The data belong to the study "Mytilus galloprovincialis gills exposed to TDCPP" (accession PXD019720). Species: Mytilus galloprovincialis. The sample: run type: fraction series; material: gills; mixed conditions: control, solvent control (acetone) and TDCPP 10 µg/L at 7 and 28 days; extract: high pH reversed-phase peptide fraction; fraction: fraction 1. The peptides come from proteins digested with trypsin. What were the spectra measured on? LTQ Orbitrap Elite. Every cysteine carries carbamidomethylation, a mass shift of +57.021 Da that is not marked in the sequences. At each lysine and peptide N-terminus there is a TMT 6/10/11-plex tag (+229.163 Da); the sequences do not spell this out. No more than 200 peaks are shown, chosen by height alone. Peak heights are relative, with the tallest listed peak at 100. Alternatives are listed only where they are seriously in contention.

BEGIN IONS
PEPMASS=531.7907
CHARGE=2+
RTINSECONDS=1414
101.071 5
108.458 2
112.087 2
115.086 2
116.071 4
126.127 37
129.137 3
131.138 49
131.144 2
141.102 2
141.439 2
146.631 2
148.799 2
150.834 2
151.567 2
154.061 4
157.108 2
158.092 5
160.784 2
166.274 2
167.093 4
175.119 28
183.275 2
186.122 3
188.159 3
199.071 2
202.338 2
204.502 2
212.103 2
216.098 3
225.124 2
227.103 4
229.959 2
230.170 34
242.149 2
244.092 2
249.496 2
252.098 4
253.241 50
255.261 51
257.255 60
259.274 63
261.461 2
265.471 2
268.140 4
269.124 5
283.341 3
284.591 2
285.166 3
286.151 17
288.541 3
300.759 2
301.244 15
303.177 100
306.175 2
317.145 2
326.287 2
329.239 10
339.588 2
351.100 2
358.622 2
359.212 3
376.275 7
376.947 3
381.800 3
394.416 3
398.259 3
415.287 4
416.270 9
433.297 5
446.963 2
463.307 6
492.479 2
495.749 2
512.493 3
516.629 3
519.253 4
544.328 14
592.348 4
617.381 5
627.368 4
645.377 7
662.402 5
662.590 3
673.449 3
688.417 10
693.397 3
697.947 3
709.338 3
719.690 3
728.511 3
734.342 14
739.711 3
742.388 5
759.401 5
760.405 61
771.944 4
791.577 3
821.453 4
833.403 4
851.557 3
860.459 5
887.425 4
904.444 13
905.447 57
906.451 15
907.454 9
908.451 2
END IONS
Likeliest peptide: VSQTDQR
How sure: fairly confident, 95%
Monoisotopic mass: 1061.5668 Da
Precursor error: +0.0 ppm
Share of listed intensity explained: 45%
Backbone bonds with an ion: 6 of 6
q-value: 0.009
Observed mass: 1061.567 Da
What each peak is:
- y1, 175.119
- y2, 303.177
- y4, 519.253
- y6, 734.342
- b1, 329.239
- b2, 416.270
- b3, 544.328
- b4, 645.377
- b5, 760.405
- y1-H2O, 157.108
- y1-NH3, 158.092
- y2-H2O, 285.166
- y2-NH3, 286.151
- b2-H2O, 398.259
- b4-H2O, 627.368
- b5-H2O, 742.388
- a1, 301.244
- a4, 617.381
- internal-SQT, 317.145
- immonium Q, 101.071
- immonium R-NH3, 112.087
- intact tag, 230.170
- tag reporter, 126.127
- tag reporter, 129.137
- tag reporter, 131.138
- tag reporter, 131.144